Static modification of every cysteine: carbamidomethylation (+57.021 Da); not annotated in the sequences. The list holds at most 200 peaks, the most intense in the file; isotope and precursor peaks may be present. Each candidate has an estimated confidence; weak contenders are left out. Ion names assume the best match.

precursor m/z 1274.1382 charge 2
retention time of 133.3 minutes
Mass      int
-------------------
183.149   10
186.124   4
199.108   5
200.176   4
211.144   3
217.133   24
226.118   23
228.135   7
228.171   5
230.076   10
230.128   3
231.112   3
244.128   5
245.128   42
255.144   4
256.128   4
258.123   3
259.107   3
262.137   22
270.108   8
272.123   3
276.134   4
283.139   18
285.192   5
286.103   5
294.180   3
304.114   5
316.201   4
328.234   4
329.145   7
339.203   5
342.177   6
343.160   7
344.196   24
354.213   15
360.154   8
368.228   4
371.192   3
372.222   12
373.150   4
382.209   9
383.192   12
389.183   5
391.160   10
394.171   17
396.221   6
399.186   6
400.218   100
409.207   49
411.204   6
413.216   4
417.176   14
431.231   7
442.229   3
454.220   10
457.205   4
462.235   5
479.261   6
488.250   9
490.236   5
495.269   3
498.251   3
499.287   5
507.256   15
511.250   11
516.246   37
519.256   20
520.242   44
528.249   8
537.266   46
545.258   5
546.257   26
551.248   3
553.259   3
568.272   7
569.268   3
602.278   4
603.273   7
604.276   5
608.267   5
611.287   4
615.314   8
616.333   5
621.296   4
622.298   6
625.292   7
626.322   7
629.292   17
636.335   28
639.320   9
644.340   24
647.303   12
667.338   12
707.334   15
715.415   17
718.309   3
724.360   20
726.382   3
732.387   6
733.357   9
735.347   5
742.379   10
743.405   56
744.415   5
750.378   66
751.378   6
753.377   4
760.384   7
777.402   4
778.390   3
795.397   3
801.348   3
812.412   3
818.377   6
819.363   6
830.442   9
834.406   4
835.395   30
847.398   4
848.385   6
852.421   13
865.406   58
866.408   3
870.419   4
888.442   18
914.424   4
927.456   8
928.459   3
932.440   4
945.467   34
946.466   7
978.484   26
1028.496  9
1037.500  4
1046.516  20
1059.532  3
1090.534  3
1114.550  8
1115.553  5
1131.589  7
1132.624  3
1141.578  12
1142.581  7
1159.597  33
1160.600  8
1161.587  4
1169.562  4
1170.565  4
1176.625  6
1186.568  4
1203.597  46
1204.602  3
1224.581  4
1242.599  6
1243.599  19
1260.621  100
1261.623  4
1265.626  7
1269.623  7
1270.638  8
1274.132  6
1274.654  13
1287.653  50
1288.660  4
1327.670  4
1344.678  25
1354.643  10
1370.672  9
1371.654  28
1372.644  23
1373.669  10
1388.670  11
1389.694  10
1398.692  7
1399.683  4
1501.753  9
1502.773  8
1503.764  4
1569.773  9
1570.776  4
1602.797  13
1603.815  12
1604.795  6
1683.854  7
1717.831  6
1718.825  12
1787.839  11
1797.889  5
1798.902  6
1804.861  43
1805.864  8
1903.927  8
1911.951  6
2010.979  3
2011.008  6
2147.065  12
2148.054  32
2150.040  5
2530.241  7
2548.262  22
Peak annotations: a2 (200.176), b2-NH3 (211.144), internal PF-CO (217.133), internal PQ (226.118), internal VQ (228.135), b2 (228.171), internal DN (230.076), y2-H2O (244.128), internal PF (245.128), y2 (262.137), internal GDP (270.108), internal VGD (272.123), internal QF (276.134), internal QGP (283.139), b3 (285.192), internal SDT-H2O (286.103), internal SDT (304.114), internal DNV (329.145), internal PQI (339.203), internal NVQ (342.177), internal IDN (343.160), internal PFV (344.196), internal DPF (360.154), a4 (372.222), b4-H2O (382.209), b4-NH3 (383.192), internal QFD (391.160), internal IQGP (396.221), b4 (400.218), y3 (409.207), internal GDPF (417.176), internal PFVS (431.231), internal IDNV (442.229), internal DNVQ (457.205), b5-H2O (479.261), y4-H2O (519.256), y4-NH3 (520.242), y4 (537.266), internal PFVSD (546.257), internal PQIDN (568.272), y11-NH3²⁺ (622.298), b6-H2O (626.322), y5 (636.335), b6 (644.340), internal PFVSDT (647.303), internal PQIDNV (667.338), a7 (715.415), b7-NH3 (726.382), y6-NH3 (733.357), y13-H2O²⁺ (742.379), b7 (743.405), b7 isotope (744.415), y6 (750.378), y6 isotope (751.378), b8 (830.442), y7-H2O (847.398), y7-NH3 (848.385), y7 (865.406), y7 isotope (866.408), b9-H2O (927.456), b9-H2O isotope (928.459), b9 (945.467), b9 isotope (946.466), y8 (978.484), b10-H2O (1028.496), b10 (1046.516), b11-H2O (1141.578), b11-H2O isotope (1142.581), b11 (1159.597), b11 isotope (1160.600), y10-NH3 (1186.568), y10 (1203.597), y10 isotope (1204.602), y11-H2O (1242.599), y11-NH3 (1243.599), y11 (1260.621), y11 isotope (1261.623), p-NH3²⁺ (1265.626), b12-NH3 (1270.638), p²⁺ (1274.132), b12 (1287.653), b12 isotope (1288.660), b13 (1344.678), y12-H2O (1370.672), y12-NH3 (1371.654), y12 (1388.670), y13 (1501.753), b15 (1569.773), b15 isotope (1570.776), y14 (1602.797), y15 (1717.831), y15 isotope (1718.825), y16-NH3 (1787.839), b17 (1797.889), b17 isotope (1798.902), y16 (1804.861), y16 isotope (1805.864), y17 (1903.927), b18 (1911.951), b19 (2011.008), y19 (2148.054)
Best match: KVGDPFVSDTIQGPQIDNVQFDK - high
Error: -1.3 ppm | Share of listed intensity explained: 70% | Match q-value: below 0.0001 | Stretches of unproven order: K1-V2, P5-F6, P14-Q15, D22-K23

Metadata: The sample is from Schistosoma mansoni. Recorded for this sample: material: male posterior third (back end); time: adult, 45 days after mouse infection; sex: male. Proteins were proteolysed with trypsin.